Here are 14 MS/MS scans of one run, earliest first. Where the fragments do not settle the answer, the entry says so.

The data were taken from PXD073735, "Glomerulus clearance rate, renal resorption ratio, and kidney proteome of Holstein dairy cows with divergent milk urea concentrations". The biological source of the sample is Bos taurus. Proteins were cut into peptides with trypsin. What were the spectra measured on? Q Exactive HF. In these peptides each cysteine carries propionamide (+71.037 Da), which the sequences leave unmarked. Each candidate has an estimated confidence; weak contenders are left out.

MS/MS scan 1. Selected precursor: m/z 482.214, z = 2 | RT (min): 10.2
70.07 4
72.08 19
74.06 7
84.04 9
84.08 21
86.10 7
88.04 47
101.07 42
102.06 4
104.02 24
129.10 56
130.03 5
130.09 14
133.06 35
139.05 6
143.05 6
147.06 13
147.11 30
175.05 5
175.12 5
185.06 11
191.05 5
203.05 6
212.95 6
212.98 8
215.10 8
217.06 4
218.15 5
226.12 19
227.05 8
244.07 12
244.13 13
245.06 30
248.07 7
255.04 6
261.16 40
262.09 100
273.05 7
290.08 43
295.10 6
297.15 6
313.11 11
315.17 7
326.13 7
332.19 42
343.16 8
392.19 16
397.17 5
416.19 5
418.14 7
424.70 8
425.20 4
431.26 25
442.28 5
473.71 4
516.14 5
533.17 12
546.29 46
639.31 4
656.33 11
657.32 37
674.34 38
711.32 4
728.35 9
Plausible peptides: {"DCQDVANK": "secure"}
Mods: only the fixed ones
Theoretical neutral mass: 962.4127 Da
Protein match: Fibrinogen gamma-B chain (FGG, P12799)
Organism: Bos taurus
Observed mass: 962.413 Da
What each peak is: 147.11: y1 | 261.16: y2 | 332.19: y3 | 431.26: y4 | 546.29: y5 | 674.34: y6 | 424.70: y7(2+) | 290.08: b2 | 418.14: b3 | 533.17: b4 | 129.10: y1-18 | 130.09: y1-17 | 244.13: y2-17 | 315.17: y3-17 | 656.33: y6-18 | 657.32: y6-17 | 416.19: y7-17(2+) | 516.14: b4-17 | 88.04: a1 | 262.09: a2 | 215.10: internal DV | 343.16: internal QDV | 72.08: immonium V | 84.04: immonium Q-17 | 84.08: immonium K-17 | 101.07: immonium Q

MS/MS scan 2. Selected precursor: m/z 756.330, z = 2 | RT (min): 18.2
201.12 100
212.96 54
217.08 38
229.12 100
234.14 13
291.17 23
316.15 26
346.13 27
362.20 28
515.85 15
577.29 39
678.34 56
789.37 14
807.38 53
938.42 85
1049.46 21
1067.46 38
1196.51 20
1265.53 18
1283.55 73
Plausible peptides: {"VESEEMETSQAGSK": "secure"}
Mods: none
Theoretical neutral mass: 1510.6457 Da
Protein match: Heat shock 70 kDa protein 4 (HSPA4, E1BBY7)
Organism: Bos taurus
Observed mass: 1510.645 Da
What each peak is: 234.14: y2 | 291.17: y3 | 362.20: y4 | 577.29: y6 | 678.34: y7 | 807.38: y8 | 938.42: y9 | 1067.46: y10 | 1196.51: y11 | 1283.55: y12 | 229.12: b2 | 316.15: b3 | 789.37: y8-18 | 1049.46: y10-18 | 1265.53: y12-18 | 201.12: a2 | 217.08: internal ES | 346.13: internal ESE

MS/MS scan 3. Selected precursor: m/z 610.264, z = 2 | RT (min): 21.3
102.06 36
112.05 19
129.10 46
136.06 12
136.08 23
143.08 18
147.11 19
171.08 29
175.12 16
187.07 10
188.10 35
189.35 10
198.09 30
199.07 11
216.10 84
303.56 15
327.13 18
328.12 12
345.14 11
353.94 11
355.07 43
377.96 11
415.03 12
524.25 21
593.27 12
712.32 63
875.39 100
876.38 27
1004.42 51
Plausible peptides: {"NTEYTSGYER": "secure"}
Mods: none
Theoretical neutral mass: 1218.5153 Da
Protein match: E3 ubiquitin-protein ligase HACE1 (HACE1, F1N6G5)
Organism: Bos taurus
Observed mass: 1218.513 Da
What each peak is: 175.12: y1 | 524.25: y4 | 712.32: y6 | 875.39: y7 | 1004.42: y8 | 216.10: b2 | 345.14: b3 | 593.27: y5-18 | 198.09: b2-18 | 199.07: b2-17 | 327.13: b3-18 | 188.10: a2 | 102.06: immonium E | 136.08: immonium Y

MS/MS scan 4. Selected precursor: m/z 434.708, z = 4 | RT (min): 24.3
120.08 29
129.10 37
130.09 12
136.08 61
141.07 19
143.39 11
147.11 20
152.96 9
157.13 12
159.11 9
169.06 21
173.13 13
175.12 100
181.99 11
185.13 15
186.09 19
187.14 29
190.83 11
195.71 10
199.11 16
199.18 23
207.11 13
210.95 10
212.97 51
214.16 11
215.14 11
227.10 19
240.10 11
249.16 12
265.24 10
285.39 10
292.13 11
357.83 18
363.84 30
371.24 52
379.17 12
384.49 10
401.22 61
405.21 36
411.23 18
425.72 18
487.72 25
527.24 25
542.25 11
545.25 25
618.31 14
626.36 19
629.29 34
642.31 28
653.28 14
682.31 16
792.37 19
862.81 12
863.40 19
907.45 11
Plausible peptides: {"IYQQNPEAYSHTER": "probable"}
Mods: none
Theoretical neutral mass: 1734.7962 Da
Protein match: Xylulose kinase (XYLB, Q3SYZ6)
Organism: Bos taurus
Observed mass: 1734.803 Da
What each peak is: 175.12: y1 | 629.29: y5 | 792.37: y6 | 863.40: y7 | 545.25: y9(2+) | 363.84: y9(3+) | 405.21: b3 | 487.72: y8-18(2+) | 249.16: a2 | 136.08: immonium Y

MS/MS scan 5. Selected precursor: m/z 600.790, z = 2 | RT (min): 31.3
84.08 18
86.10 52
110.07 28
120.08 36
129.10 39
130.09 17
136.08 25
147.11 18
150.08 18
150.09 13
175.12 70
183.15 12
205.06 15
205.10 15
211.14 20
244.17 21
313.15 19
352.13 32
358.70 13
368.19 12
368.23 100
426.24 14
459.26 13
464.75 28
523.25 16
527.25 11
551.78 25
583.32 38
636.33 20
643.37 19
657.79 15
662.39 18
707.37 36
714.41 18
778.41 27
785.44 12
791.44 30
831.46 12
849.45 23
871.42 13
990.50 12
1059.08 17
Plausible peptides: {"FGM[+15.9949]AAALAGTM[+15.9949]K": "secure"}
Mods: oxidation on M3 and oxidation on M11
Theoretical neutral mass: 1199.5679 Da
Protein match: Very long-chain specific acyl-CoA dehydrogenase, mitochondrial (ACADVL, P48818)
Organism: Bos taurus
Observed mass: 1199.565 Da
What each peak is: 147.11: y1 | 523.25: y5 | 636.33: y6 | 707.37: y7 | 778.41: y8 | 849.45: y9 | 205.10: b2 | 352.13: b3 | 129.10: y1-18 | 130.09: y1-17 | 643.37: y7-64 | 84.08: immonium K-17 | 86.10: immonium L/I | 120.08: immonium F

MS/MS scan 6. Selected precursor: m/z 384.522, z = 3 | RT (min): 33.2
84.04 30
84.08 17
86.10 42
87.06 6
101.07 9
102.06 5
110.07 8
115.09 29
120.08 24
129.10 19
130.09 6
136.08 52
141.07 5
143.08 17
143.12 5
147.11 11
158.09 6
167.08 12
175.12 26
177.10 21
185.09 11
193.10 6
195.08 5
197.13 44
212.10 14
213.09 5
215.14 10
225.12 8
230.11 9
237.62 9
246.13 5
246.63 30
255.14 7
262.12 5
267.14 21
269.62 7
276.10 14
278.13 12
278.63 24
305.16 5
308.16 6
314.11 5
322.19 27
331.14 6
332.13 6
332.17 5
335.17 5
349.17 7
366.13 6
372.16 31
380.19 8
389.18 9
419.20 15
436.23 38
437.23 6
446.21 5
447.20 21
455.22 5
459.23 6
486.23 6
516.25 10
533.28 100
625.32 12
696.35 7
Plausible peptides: {"ELM[+15.9949]QTPNFR": "secure"}
Mods: oxidation on M3
Theoretical neutral mass: 1150.5441 Da
Protein match: Glycerol-3-phosphate dehydrogenase [NAD(+)], cytoplasmic (GPD1, Q5EA88)
Organism: Bos taurus
Observed mass: 1150.544 Da
What each peak is: 175.12: y1 | 322.19: y2 | 436.23: y3 | 533.28: y4 | 267.14: y4(2+) | 158.09: y1-17 | 419.20: y3-17 | 516.25: y4-17 | 446.21: y7-18(2+) | 225.12: b2-18 | 372.16: b3-18 | 102.06: a1 | 215.14: a2 | 389.18: internal LM[+15.9949]Q | 84.04: immonium E-18 | 86.10: immonium L/I | 87.06: immonium N | 101.07: immonium Q | 120.08: immonium F

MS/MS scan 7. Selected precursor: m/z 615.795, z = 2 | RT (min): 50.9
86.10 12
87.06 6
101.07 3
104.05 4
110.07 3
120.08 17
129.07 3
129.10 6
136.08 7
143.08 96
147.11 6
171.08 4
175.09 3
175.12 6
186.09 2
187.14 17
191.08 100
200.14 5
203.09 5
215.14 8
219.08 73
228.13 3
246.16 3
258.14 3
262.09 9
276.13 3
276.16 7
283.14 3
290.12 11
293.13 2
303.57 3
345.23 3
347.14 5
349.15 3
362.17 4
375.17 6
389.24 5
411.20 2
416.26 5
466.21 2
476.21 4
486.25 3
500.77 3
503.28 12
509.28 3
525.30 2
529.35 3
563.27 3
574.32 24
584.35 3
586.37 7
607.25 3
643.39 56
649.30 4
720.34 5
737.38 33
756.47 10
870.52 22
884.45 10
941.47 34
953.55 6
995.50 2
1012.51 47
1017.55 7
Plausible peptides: {"SMAGFYANLEK": "secure"}
Mods: none
Theoretical neutral mass: 1229.5751 Da
Protein match: StAR-related lipid transfer protein 5 (STARD5, A1A4M6)
Organism: Bos taurus
Observed mass: 1229.575 Da
What each peak is: 147.11: y1 | 276.16: y2 | 389.24: y3 | 503.28: y4 | 574.32: y5 | 737.38: y6 | 884.45: y7 | 941.47: y8 | 1012.51: y9 | 219.08: b2 | 290.12: b3 | 347.14: b4 | 129.10: y1-18 | 258.14: y2-18 | 486.25: y4-17 | 995.50: y9-17 | 563.27: y10-18(2+) | 191.08: a2 | 101.07: internal AG-28 | 129.07: internal AG | 175.09: internal MA-28 | 186.09: internal AN | 200.14: internal NL-28 | 203.09: internal MA | 228.13: internal NL | 349.15: internal YAN | 86.10: immonium L/I | 87.06: immonium N | 104.05: immonium M | 120.08: immonium F | 136.08: immonium Y
Likely co-fragmented peptide: TLM[+15.9949]NLGGLAVAR, 2+, precursor 616.34. Ions: 175.12: y1 | 215.14: b2 | 246.16: y2 | 345.23: y3 | 362.17: b3 | 416.26: y4 | 529.35: y5 | 586.37: y6 | 643.39: y7 | 756.47: y8 | 870.52: y9 | 1017.55: y10

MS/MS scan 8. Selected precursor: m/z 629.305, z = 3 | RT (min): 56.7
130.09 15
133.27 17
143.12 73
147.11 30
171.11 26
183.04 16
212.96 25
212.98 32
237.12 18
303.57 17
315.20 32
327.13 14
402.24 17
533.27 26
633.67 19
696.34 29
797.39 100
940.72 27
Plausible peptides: {"GISGVSVDM[+15.9949]NITYMSPAK": "probable"}
Mods: oxidation on M9
Theoretical neutral mass: 1884.8961 Da
Protein match: Acyl-coenzyme A thioesterase 13 (ACOT13, F6QGE6)
Organism: Bos taurus
Observed mass: 1884.893 Da
What each peak is: 147.11: y1 | 315.20: y3 | 402.24: y4 | 533.27: y5 | 696.34: y6 | 797.39: y7 | 171.11: b2 | 130.09: y1-17 | 143.12: a2

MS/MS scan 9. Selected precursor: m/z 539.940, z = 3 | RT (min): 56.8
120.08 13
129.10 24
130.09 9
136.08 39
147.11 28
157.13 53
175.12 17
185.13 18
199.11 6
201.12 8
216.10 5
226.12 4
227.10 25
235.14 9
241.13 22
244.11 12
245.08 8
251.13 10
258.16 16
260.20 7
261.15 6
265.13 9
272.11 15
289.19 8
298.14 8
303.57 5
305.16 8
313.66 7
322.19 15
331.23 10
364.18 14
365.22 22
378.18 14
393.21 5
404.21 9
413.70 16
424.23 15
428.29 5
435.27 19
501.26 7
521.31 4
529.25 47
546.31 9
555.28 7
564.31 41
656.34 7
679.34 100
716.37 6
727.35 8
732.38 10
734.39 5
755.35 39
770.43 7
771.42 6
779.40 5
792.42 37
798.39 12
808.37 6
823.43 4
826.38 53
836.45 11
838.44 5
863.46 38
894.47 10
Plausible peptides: {"TRPCPEAIDEIFR": "secure"}
Mods: only the fixed ones
Theoretical neutral mass: 1616.7981 Da
Protein match: CD9 antigen (CD9, P30932)
Organism: Bos taurus
Observed mass: 1616.798 Da
What each peak is: 175.12: y1 | 322.19: y2 | 435.27: y3 | 564.31: y4 | 679.34: y5 | 792.42: y6 | 863.46: y7 | 258.16: b2 | 529.25: b4 | 265.13: b4(2+) | 313.66: b5(2+) | 755.35: b6 | 378.18: b6(2+) | 826.38: b7 | 413.70: b7(2+) | 305.16: y2-17 | 546.31: y4-18 | 241.13: b2-17 | 808.37: b7-18 | 501.26: a4 | 727.35: a6 | 798.39: a7 | 157.13: internal AI-28 | 185.13: internal AI | 199.11: internal PE-28 | 227.10: internal PE | 244.11: internal PC-28 | 245.08: internal DE | 272.11: internal PC | 298.14: internal PEA | 120.08: immonium F

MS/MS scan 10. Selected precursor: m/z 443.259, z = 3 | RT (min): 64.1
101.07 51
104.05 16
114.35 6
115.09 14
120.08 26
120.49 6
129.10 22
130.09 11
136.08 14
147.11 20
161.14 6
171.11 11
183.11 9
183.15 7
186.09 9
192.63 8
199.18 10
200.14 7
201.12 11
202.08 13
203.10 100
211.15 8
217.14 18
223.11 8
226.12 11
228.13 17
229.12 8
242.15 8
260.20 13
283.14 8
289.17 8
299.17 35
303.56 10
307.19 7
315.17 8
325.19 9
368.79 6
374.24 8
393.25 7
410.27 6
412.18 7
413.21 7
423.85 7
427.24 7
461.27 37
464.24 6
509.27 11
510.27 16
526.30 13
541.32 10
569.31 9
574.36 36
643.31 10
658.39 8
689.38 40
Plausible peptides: {"LGQLNIDISNIK": "secure"}
Mods: none
Theoretical neutral mass: 1326.7507 Da
Observed mass: 1326.755 Da
What each peak is: 147.11: y1 | 260.20: y2 | 374.24: y3 | 461.27: y4 | 574.36: y5 | 689.38: y6 | 171.11: b2 | 299.17: b3 | 526.30: b5 | 129.10: y1-18 | 130.09: y1-17 | 509.27: b5-17 | 315.17: internal ISN | 413.21: internal GQLN | 101.07: immonium Q

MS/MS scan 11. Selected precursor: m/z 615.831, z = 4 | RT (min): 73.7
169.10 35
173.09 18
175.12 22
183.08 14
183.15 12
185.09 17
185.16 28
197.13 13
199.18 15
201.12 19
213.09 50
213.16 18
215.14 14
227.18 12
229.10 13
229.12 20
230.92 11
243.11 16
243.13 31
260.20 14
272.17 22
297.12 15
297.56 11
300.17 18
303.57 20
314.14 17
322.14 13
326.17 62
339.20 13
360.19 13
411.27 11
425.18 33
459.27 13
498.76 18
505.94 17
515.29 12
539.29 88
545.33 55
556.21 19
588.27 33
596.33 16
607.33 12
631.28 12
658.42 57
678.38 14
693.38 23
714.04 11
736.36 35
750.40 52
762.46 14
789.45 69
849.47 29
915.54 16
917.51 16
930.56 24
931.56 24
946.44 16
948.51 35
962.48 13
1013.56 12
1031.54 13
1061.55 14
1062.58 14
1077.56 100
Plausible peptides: {"IVNGPITYSPDILPMVGPHQGVR": "probable"}
Mods: none
Theoretical neutral mass: 2459.2995 Da
Protein match: Dimethylglycine dehydrogenase (DMGDH, F1MDJ6)
Organism: Bos taurus
Observed mass: 2459.295 Da
What each peak is: 175.12: y1 | 459.27: y4 | 596.33: y5 | 693.38: y6 | 750.40: y7 | 849.47: y8 | 1077.56: y10 | 539.29: y10(2+) | 505.94: y14(3+) | 213.16: b2 | 678.38: b7-17 | 185.16: a2 | 326.17: internal PDI

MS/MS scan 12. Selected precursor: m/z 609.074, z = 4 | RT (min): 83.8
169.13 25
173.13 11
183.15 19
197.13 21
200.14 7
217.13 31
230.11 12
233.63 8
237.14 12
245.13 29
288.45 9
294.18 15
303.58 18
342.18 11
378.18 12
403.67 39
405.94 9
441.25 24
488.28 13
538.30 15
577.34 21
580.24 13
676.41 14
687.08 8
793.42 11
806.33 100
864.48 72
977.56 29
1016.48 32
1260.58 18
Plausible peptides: {"AVVHGIVMGIPVPFPIPESDGCK": "probable"}
Mods: only the fixed ones
Theoretical neutral mass: 2432.2596 Da
Protein match: NPC intracellular cholesterol transporter 2 (NPC2, P79345)
Organism: Bos taurus
Observed mass: 2432.267 Da
What each peak is: 378.18: y3 | 580.24: y5 | 806.33: y7 | 403.67: y7(2+) | 1016.48: y9 | 1260.58: y11 | 577.34: b6 | 676.41: b7 | 864.48: b9 | 977.56: b10 | 169.13: internal PV-28 | 197.13: internal PV | 217.13: internal PF-28 | 237.14: internal VH | 245.13: internal PF | 294.18: internal PVP | 342.18: internal PFP | 441.25: internal PVPF | 538.30: internal PVPFP

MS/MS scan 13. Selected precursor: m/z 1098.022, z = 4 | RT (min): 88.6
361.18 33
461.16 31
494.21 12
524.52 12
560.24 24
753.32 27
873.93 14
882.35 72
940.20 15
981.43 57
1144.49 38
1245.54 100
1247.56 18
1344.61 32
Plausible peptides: {"QEGYVYVLEFYGTNTLEVIHVSENM[+15.9949]LVTYVENYDGER": "uncertain"}
Observed mass: 4388.059 Da
What each peak is: 361.18: y3 | 753.32: y6 | 882.35: y7 | 981.43: y8 | 1144.49: y9 | 1245.54: y10 | 1344.61: y11 | 461.16: b4-17 | 560.24: b5-17

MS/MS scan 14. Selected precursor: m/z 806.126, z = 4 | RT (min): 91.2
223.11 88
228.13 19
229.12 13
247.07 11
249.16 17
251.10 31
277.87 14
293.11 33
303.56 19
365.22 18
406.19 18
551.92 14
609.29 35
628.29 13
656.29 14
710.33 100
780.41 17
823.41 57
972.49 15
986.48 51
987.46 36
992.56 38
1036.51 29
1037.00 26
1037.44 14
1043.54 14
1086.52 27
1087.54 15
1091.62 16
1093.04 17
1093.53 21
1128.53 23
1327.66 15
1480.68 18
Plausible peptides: {"SYYELYM[+15.9949]AISDELHYLEVYLTDEFAK": "probable"}
Mods: oxidation on M7
Theoretical neutral mass: 3220.4839 Da
Protein match: Vacuolar protein sorting-associated protein 35 (VPS35, Q2HJG5)
Organism: Bos taurus
Observed mass: 3220.475 Da
What each peak is: 365.22: y3 | 609.29: y5 | 710.33: y6 | 823.41: y7 | 986.48: y8 | 1327.66: y11 | 1036.51: y17(2+) | 1093.04: y18(2+) | 251.10: b2 | 656.29: b5 | 1037.44: b8 | 1086.52: b9-64 | 223.11: a2 | 229.12: internal EV | 293.11: internal YE | 406.19: internal YEL